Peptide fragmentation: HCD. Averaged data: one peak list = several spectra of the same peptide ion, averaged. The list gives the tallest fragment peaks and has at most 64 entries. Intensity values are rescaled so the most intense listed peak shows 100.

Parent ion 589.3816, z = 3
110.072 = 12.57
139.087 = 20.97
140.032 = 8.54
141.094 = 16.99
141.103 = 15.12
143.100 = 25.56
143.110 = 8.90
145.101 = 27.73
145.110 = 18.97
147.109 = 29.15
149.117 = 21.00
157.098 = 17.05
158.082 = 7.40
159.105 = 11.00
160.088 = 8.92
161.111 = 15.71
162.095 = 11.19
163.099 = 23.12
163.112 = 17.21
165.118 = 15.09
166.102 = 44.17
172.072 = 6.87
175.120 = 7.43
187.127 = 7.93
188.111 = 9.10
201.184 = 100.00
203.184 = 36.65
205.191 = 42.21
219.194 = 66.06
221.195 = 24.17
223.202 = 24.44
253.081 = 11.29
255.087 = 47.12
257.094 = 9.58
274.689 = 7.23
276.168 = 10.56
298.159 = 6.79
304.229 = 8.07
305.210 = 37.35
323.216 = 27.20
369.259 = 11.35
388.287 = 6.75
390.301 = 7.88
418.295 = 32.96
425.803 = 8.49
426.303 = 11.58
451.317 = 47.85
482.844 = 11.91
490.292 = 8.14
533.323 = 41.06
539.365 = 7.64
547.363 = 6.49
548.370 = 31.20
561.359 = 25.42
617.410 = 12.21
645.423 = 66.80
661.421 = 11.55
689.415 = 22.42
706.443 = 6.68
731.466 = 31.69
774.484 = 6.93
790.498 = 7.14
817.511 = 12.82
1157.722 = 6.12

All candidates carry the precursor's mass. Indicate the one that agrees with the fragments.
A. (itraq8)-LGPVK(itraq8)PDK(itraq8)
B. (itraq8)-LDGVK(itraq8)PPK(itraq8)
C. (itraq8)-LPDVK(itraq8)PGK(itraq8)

B, (itraq8)-LDGVK(itraq8)PPK(itraq8).

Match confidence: 99%
Annotation: [(274.69, "y2 2+"), (305.21, "cleaved tag"), (323.22, "y3 2+"), (390.30, "a1"), (418.30, "b1"), (451.32, "y1"), (533.32, "b2"), (539.37, "y4 2+"), (548.37, "y2"), (561.36, "b5 2+"), (617.41, "y6 2+"), (645.42, "y3"), (661.42, "a4"), (689.42, "b4")]